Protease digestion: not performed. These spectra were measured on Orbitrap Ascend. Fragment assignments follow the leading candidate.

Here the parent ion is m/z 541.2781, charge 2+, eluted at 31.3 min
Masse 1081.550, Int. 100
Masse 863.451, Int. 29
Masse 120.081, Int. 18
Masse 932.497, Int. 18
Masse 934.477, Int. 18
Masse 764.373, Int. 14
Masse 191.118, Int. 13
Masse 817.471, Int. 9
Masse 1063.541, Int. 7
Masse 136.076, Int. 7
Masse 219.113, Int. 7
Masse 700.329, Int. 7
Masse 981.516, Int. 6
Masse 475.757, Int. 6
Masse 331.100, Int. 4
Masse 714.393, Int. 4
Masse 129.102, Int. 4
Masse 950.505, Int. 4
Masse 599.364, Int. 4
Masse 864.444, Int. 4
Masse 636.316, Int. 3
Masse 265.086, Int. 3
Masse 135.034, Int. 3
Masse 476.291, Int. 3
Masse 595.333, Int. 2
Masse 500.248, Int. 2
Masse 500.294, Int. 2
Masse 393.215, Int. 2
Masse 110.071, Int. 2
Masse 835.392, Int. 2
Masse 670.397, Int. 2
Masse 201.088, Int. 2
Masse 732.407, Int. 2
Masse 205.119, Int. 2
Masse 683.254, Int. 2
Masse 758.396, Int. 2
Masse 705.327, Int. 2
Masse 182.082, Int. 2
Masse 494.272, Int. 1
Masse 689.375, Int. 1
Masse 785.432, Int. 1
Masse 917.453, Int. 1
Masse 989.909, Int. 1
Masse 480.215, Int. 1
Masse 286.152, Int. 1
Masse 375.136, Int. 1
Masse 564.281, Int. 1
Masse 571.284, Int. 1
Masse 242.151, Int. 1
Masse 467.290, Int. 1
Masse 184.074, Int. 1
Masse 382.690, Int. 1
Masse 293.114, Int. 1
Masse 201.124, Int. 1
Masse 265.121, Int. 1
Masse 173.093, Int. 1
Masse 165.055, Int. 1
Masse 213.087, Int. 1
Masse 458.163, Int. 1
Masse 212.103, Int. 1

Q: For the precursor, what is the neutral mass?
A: 1080.542 Da, which is the difference m/z − 1.00728 multiplied by 2.

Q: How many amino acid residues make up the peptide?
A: Number of residues: 9.

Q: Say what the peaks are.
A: y2 at 265.086 | y4 at 480.215 | y5 at 636.316 | y6 at 764.373 | y6++ at 382.690 | y8 at 934.477 | b2 at 219.113 | b6 at 689.375 | b7 at 817.471 | b8 at 932.497 | y8-NH3 at 917.453 | a2 at 191.118 | p at 1081.550 | int QRSK at 500.294 | immonium F at 120.081

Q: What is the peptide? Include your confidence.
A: FAVQRSKDM
Reliability: confident

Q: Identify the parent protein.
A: E3 ubiquitin-protein ligase makorin-1 (MKRN1, Q9UHC7), residues 271 to 279.

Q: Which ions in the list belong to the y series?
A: y2, y4, y5, y6 and y8.